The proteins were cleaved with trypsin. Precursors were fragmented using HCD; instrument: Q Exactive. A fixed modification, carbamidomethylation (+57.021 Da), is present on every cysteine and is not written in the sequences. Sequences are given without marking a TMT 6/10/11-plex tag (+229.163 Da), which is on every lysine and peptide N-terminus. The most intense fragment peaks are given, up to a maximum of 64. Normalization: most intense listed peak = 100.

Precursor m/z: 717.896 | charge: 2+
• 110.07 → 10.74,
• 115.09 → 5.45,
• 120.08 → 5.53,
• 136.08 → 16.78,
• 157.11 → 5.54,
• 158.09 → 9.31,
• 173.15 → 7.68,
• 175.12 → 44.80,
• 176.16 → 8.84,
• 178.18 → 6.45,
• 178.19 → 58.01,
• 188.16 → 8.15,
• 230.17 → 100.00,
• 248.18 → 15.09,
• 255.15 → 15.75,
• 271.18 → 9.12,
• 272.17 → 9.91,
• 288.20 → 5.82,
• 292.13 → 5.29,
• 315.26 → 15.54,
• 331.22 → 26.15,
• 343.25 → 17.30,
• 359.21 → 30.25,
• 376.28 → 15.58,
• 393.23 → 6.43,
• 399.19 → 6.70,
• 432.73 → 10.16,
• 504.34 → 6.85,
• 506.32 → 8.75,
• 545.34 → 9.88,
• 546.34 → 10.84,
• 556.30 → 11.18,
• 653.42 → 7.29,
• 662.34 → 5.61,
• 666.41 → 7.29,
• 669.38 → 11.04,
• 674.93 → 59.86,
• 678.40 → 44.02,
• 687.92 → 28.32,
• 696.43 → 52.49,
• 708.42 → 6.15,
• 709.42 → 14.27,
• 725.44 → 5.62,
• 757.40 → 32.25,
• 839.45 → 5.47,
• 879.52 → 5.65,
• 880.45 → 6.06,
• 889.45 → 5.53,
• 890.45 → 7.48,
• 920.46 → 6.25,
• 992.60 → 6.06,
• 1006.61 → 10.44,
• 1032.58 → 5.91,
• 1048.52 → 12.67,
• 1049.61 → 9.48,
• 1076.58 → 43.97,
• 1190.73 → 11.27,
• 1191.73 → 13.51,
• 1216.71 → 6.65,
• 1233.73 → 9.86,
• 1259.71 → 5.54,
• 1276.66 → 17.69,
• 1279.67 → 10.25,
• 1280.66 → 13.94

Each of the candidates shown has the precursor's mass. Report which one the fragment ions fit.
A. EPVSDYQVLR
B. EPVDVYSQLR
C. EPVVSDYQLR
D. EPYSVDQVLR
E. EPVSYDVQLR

The answer is EPVSDYQVLR, option A.

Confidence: 99%
Labelled peaks: Imm-Y = 136.08 | y1-H2O = 157.11 | y1-NH3 = 158.09 | y1 = 175.12 | whole tag = 230.17 | y2-NH3 = 271.18 | y2 = 288.20 | a1 = 331.22 | b1 = 359.21 | PVSD internal = 399.19 | y5 = 678.40 | b5 = 757.40 | y7 = 880.45 | b6 = 920.46 | b7 = 1048.52 | y9 = 1076.58